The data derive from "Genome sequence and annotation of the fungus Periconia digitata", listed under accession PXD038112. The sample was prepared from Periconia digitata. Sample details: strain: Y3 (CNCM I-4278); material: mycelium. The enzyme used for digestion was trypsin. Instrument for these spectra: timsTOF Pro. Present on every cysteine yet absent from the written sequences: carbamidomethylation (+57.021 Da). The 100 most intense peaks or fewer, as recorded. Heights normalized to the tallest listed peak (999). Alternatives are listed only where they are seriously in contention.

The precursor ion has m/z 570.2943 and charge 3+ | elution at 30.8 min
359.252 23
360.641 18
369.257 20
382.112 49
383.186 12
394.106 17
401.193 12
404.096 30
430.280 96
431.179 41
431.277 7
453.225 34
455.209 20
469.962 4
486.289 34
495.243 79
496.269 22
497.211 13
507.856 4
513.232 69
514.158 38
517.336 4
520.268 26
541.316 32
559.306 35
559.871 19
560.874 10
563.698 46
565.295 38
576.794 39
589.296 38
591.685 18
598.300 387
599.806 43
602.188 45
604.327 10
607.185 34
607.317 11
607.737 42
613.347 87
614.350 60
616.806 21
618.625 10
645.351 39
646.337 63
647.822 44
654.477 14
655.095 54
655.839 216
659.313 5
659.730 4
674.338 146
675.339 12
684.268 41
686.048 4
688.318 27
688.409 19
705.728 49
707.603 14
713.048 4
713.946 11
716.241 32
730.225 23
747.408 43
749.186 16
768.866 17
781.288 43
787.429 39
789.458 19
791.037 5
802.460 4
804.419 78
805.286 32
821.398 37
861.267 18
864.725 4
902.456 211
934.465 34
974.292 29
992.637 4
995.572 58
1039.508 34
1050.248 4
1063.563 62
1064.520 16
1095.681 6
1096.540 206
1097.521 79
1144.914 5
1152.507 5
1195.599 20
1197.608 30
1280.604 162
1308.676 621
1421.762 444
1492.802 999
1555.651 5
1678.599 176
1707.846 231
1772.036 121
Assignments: 383.186 is b4-H2O; 401.193 is b4; 430.280 is y4; 496.269 is b5-H2O; 520.268 is y9²⁺; 541.316 is y5-H2O; 559.306 is y5; 589.296 is y11-H2O²⁺; 598.300 is y11²⁺; 613.347 is b6; 614.350 is b6 13C; 646.337 is y12-NH3²⁺; 674.338 is y6; 675.339 is y6 13C; 787.429 is y7; 804.419 is y15²⁺; 902.456 is y8; 1039.508 is y9; 1096.540 is y10; 1195.599 is y11; 1308.676 is y12; 1421.762 is y13; 1492.802 is y14
First choice: TDALLVGHDIDEAIAR
How sure: near certain
Alternative assignments: none close
Mods: none
Formula: C73H121N21O26
Share of listed intensity explained: 57%
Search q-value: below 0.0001
Source protein: Uncharacterized protein (PDIGIT_LOCUS1872, A0A9W4XEF1)
Protein positions: 231-246
Species: Periconia digitata
Residues whose order the peaks leave open: A13-R16